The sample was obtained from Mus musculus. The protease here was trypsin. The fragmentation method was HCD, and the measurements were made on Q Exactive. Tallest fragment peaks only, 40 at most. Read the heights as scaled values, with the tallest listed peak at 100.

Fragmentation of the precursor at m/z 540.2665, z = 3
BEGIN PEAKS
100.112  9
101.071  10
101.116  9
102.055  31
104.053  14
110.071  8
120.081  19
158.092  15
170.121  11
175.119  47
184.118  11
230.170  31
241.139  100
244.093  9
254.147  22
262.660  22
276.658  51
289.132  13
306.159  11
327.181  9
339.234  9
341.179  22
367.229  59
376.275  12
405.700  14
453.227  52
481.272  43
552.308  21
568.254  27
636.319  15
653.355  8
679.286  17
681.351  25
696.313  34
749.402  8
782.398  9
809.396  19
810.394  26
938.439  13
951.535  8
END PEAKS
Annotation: 101.07 is immonium Q, 102.06 is immonium E, 104.05 is immonium M, 110.07 is immonium H, 120.08 is immonium F, 158.09 is y1-17, 175.12 is y1, 184.12 is b1^2, 230.17 is intact tag, 241.14 is b2^2, 244.09 is int. QD, 276.66 is b3^2, 289.13 is y2-17, 306.16 is y2, 339.23 is a1, 341.18 is b4^2, 367.23 is b1, 405.70 is b5^2, 453.23 is y3, 481.27 is b2, 552.31 is b3, 568.25 is y4, 653.36 is a4, 679.29 is y5-17, 681.35 is b4, 696.31 is y5, 782.40 is a5, 809.40 is y6, 810.39 is b5, 938.44 is y7
Sequence: (tmt)-HNAEELQDFMR
How sure: near certain
Other contenders: nothing close
Formula: C66[13C]4H108N19[15N]O22S
Theoretical neutral mass: 1617.7772 Da
Mass error: +0.3 ppm
Share of listed intensity explained: 86%
Cleavages seen: 10 of 10
Observed mass: 1617.778 Da